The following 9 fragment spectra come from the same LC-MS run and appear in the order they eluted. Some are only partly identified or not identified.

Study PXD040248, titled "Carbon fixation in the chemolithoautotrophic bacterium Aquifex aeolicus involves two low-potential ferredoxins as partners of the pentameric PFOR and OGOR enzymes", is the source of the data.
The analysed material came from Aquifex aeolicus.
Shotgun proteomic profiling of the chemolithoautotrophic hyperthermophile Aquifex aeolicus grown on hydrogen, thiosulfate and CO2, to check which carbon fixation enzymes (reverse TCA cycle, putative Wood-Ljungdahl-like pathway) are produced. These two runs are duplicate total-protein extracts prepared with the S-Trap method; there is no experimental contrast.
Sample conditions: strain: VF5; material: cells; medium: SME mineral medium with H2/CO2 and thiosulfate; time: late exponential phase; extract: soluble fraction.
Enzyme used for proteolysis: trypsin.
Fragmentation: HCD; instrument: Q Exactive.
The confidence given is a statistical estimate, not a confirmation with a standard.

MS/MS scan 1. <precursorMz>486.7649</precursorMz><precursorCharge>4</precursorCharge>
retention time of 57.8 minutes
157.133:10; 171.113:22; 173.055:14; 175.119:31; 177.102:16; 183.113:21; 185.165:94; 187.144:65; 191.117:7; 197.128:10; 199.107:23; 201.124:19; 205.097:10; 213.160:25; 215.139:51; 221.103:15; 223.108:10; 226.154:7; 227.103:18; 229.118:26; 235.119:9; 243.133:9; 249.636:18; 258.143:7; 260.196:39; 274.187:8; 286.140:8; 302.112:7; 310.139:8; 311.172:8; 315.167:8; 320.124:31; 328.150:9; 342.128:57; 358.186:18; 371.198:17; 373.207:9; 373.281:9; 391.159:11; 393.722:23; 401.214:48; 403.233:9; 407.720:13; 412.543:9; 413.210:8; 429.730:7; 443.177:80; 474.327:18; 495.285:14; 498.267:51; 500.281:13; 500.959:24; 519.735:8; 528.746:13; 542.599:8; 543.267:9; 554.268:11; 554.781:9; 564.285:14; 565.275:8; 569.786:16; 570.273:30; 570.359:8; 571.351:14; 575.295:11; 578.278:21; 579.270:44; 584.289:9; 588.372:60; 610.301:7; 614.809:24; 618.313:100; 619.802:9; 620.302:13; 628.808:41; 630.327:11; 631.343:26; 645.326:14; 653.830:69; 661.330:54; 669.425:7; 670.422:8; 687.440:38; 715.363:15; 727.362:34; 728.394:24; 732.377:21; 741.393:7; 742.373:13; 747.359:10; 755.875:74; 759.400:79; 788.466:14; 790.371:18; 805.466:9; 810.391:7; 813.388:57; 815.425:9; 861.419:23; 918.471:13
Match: TPEDPKHHGSAVVNTIIK as its M+1 isotope - secure
Labelled peaks:
* 443.177 = b4
* 187.144 = y3^2+
* 588.372 = y5
* 342.128 = internal PED
* 579.270 = b11^2+
* 628.808 = b12^2+
* 260.196 = y2
* 687.440 = y6
* 500.959 = y14^3+
* 199.107 = b2
* 171.113 = a2
* 474.327 = y4
* 571.351 = y5-NH3
* 620.302 = b12-H2O^2+ M+1
* 328.150 = b3
* 373.281 = y3
* 619.802 = b12-H2O^2+
* 670.422 = y6-H2O M+1
* 310.139 = b3-H2O
* 315.167 = internal VNT
* 570.359 = y5-H2O
* 669.425 = y6-H2O
* 258.143 = internal SAV

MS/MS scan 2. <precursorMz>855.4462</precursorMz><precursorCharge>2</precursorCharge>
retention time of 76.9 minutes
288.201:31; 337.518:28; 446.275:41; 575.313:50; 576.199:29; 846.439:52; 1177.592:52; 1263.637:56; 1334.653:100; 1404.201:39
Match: KFVASGGTASLDSAIER as its M+1 isotope - uncertain
Labelled peaks:
* 1334.653 = y14
* 1263.637 = y13
* 846.439 = p-NH3^2+
* 575.313 = y5
* 446.275 = b4

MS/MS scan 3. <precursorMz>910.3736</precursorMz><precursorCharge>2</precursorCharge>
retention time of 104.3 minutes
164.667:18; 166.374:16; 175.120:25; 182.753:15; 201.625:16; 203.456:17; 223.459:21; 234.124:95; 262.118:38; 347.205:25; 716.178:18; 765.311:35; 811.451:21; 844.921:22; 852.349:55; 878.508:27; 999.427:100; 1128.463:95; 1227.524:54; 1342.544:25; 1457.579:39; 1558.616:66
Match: NFTDDVEFSC(cam)E(me)DATR - uncertain; NFTDDVEFSC(cam)ED(me)ATR - uncertain
Too few site-determining ions to place the modification firmly.
Labelled peaks (best match):
* 999.427 = y8
* 1128.463 = y9
* 234.124 = a2
* 1558.616 = y13
* 852.349 = y7
* 1227.524 = y10
* 1457.579 = y12
* 262.118 = b2
* 765.311 = y6
* 347.205 = y3
* 1342.544 = y11
* 175.120 = y1

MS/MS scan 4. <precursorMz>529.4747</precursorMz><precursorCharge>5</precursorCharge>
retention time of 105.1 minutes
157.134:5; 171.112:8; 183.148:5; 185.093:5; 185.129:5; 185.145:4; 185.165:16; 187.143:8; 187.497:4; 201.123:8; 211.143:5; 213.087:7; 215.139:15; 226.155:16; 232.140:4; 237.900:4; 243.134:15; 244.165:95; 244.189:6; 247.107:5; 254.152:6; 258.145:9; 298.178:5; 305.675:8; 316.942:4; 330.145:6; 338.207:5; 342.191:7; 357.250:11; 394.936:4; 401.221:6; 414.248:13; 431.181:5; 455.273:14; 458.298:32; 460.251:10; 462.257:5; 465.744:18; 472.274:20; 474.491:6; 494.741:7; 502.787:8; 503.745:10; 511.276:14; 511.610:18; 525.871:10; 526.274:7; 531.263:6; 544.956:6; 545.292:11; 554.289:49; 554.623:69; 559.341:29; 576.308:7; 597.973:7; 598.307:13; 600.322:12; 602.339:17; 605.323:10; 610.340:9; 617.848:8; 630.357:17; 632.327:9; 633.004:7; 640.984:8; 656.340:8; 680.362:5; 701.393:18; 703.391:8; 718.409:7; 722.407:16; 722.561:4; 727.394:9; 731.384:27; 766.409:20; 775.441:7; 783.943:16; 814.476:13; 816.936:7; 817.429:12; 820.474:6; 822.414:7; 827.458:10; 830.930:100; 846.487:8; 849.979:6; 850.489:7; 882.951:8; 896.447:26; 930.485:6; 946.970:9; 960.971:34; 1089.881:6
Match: RQGIFEPHRLPAEEMEYTTLPK as its M+1 isotope - secure
Labelled peaks:
* 830.930 = b14^2+
* 244.165 = y2
* 554.623 = b14^3+ M+1
* 554.289 = b14^3+
* 960.971 = b16^2+
* 458.298 = y4
* 559.341 = y5
* 731.384 = b6
* 896.447 = b15^2+
* 766.409 = b13^2+
* 511.610 = b13^3+ M+1
* 602.339 = b5
* 226.155 = y2-H2O
* 722.407 = y6
* 215.139 = internal TL
* 455.273 = b4
* 511.276 = b13^3+
* 598.307 = b15^3+ M+1
* 357.250 = y3
* 525.871 = p-NH3^5+
* 703.391 = a6
* 187.143 = internal TL-CO
* 171.112 = internal GI
* 640.984 = b16^3+
* 617.848 = b10^2+
* 597.973 = b15^3+
* 822.414 = b14-NH3^2+
* 342.191 = b3
* 211.143 = internal LP
* 183.148 = internal LP-CO

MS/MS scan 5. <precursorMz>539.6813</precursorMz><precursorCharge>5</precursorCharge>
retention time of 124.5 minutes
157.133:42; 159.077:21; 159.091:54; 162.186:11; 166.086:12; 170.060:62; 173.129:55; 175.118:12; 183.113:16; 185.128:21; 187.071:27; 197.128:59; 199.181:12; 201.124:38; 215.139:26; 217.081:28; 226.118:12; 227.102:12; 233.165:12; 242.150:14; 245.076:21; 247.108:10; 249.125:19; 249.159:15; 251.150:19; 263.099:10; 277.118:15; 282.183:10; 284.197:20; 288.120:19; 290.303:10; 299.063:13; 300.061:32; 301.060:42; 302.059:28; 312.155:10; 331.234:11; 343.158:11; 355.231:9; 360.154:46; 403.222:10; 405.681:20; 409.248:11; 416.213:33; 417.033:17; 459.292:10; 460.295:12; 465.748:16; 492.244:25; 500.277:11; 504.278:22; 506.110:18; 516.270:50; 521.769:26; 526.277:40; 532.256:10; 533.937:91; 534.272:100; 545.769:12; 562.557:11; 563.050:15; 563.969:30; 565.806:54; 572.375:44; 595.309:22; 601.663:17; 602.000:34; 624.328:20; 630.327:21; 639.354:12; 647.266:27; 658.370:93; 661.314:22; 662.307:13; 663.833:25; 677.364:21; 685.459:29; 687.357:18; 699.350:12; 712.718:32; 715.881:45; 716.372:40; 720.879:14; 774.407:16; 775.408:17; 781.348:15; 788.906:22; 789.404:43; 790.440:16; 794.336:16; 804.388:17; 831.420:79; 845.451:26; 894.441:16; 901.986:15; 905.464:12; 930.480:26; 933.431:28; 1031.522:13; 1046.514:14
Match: ELADEYGLLLHIHVAETKEEVER as its M+1 isotope - secure
Labelled peaks:
* 658.370 = y17^3+
* 789.404 = y6
* 526.277 = y13^3+
* 602.000 = y15^3+ M+1
* 712.718 = y18^3+
* 563.969 = y14^3+
* 845.451 = y14^2+
* 215.139 = a2
* 663.833 = y11^2+
* 661.314 = y5
* 595.309 = y10^2+
* 788.906 = y13^2+
* 601.663 = y15^3+
* 901.986 = y15^2+
* 639.354 = y16^3+
* 175.118 = y1
* 545.769 = y9^2+
* 403.222 = y3

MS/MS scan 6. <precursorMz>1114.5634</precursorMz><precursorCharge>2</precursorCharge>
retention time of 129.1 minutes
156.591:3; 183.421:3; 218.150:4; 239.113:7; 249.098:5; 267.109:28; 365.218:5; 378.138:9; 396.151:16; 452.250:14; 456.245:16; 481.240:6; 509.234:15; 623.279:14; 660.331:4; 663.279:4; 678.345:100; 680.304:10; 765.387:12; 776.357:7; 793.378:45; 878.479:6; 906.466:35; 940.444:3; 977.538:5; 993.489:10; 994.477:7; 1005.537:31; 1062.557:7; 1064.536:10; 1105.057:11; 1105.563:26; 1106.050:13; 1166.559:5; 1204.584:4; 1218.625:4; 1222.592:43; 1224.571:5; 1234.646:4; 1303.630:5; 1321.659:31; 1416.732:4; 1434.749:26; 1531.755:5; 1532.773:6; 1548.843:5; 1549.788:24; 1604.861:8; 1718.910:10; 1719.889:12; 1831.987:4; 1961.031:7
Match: HEEINGLLVGTASLDPESFAK as its M+1 isotope - secure
Labelled peaks:
* 678.345 = y6
* 793.378 = b7
* 1222.592 = y12
* 906.466 = b8
* 1005.537 = b9
* 1321.659 = b13
* 267.109 = b2
* 1434.749 = b14
* 1105.563 = p-NH3^2+
* 1549.788 = b15
* 396.151 = b3
* 509.234 = b4
* 452.250 = y4
* 623.279 = b5
* 765.387 = a7
* 1105.057 = p-H2O^2+
* 993.489 = y9
* 680.304 = b6
* 1718.910 = y17
* 1064.536 = y10
* 378.138 = b3-H2O
* 1604.861 = y16
* 239.113 = a2
* 1062.557 = b10
* 776.357 = b7-NH3
* 1961.031 = y19
* 481.240 = a4
* 878.479 = a8
* 1532.773 = b15-NH3
* 249.098 = b2-H2O
* 365.218 = y3
* 977.538 = a9
* 1531.755 = b15-H2O
* 660.331 = y6-H2O
* 1204.584 = y12-H2O
* 1831.987 = y18
* 1234.646 = b12
* 218.150 = y2
* 1416.732 = b14-H2O
* 663.279 = b6-NH3

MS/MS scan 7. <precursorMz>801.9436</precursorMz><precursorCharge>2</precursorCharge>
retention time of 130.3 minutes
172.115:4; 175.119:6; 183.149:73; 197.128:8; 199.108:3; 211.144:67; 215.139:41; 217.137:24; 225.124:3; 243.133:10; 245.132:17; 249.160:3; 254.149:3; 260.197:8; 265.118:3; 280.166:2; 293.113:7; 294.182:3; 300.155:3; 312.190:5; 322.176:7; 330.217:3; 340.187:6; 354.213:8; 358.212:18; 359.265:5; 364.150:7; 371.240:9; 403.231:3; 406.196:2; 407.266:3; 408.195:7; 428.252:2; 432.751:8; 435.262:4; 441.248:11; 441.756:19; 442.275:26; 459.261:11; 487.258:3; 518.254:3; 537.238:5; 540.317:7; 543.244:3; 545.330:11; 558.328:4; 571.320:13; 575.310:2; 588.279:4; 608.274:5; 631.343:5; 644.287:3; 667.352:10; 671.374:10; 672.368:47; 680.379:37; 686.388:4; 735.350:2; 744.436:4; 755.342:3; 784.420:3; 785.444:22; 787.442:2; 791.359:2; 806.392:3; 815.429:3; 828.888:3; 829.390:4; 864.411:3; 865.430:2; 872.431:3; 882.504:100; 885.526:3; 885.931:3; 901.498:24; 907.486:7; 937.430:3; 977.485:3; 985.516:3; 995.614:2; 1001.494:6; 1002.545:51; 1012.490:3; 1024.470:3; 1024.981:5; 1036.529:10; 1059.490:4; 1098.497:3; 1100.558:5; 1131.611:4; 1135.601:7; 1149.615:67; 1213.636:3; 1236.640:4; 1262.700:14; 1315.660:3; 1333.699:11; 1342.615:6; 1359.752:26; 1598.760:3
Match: EIPLFTVQEGEVLK as its M+1 isotope - secure
Labelled peaks:
* 1149.615 = y10
* 1002.545 = y9
* 215.139 = a2
* 680.379 = y12^2+
* 1359.752 = y12
* 901.498 = y8
* 358.212 = internal PLF
* 1262.700 = y11
* 545.330 = y5
* 459.261 = internal PLFT
* 671.374 = y12-H2O^2+
* 243.133 = b2
* 260.197 = y2
* 322.176 = b3-H2O
* 340.187 = b3
* 312.190 = a3
* 359.265 = y3
* 1131.611 = y10-H2O
* 558.328 = internal PLFTV
* 686.388 = internal PLFTVQ
* 435.262 = b4-H2O
* 784.420 = y7-H2O
* 985.516 = y9-NH3
* 225.124 = b2-H2O
* 575.310 = y10^2+

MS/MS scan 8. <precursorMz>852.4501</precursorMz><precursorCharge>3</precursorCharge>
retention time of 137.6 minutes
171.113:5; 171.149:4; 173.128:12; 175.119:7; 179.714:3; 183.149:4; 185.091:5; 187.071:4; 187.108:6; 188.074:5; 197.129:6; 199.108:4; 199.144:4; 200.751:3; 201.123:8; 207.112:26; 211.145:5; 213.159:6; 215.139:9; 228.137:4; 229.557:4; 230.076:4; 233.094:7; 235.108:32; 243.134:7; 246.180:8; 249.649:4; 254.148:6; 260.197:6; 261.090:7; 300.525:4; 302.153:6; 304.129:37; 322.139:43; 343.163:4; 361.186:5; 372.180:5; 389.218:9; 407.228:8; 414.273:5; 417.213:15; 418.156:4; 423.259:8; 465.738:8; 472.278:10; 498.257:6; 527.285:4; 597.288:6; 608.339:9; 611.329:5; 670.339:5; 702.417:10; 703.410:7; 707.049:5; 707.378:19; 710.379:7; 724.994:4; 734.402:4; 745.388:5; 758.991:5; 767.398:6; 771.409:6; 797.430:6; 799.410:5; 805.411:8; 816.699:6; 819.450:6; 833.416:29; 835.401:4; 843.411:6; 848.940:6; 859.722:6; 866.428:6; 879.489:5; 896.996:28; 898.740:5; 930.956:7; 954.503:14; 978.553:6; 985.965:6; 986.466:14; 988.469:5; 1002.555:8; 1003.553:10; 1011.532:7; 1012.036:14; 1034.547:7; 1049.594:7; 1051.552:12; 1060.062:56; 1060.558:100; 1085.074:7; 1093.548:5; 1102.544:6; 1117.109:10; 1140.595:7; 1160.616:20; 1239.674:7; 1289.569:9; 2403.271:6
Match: YASLPN(deam)DGVGLAREEFIIANYIK as its M+1 isotope - uncertain; YASLPNDGVGLAREEFIIANYIK as its M+2 isotope - uncertain
Deamidation and a 13C precursor both add about 1 Da.
Labelled peaks (best match):
* 1060.558 = y19^2+
* 322.139 = b3
* 304.129 = b3-H2O
* 235.108 = b2
* 896.996 = y16^2+
* 207.112 = a2
* 1160.616 = y21^2+
* 417.213 = b4-H2O
* 954.503 = y17^2+
* 1012.036 = y18^2+
* 1051.552 = y19-H2O^2+
* 1117.109 = y20^2+
* 608.339 = y5
* 423.259 = y3
* 1239.674 = y10
* 260.197 = y2
* 611.329 = y10-H2O^2+

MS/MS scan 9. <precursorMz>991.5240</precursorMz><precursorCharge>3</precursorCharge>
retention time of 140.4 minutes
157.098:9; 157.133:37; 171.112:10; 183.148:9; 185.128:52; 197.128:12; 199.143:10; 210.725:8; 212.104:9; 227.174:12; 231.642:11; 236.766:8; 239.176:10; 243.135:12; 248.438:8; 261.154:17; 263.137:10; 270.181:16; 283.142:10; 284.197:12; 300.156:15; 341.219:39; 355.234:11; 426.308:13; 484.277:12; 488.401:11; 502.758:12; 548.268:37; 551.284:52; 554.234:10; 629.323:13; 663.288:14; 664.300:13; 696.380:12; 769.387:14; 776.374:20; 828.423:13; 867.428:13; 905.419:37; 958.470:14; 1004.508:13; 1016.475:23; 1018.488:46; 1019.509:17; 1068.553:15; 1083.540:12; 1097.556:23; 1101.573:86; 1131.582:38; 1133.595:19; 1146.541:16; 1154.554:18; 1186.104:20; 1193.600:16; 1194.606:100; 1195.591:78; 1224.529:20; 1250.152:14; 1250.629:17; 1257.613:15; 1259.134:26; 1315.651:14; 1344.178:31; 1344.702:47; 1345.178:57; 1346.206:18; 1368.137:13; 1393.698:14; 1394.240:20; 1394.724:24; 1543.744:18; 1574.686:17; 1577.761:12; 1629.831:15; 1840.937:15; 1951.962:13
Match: ALVGLEPYNQREIDQILIELDGTENK as its M+2 isotope - probable
Labelled peaks:
* 1194.606 = y20^2+
* 185.128 = b2
* 1018.488 = y9
* 341.219 = b4
* 1131.582 = y10
* 905.419 = y8
* 157.133 = a2
* 548.268 = y5
* 1344.178 = y23^2+
* 1259.134 = y21^2+
* 1186.104 = y20-NH3^2+
* 776.374 = y7
* 1250.629 = y21-NH3^2+
* 261.154 = y2
* 270.181 = internal LVG
* 300.156 = internal GLE
* 1068.553 = b10-NH3
* 1393.698 = y24^2+
* 1315.651 = y22^2+
* 663.288 = y6
* 284.197 = b3
* 355.234 = internal QIL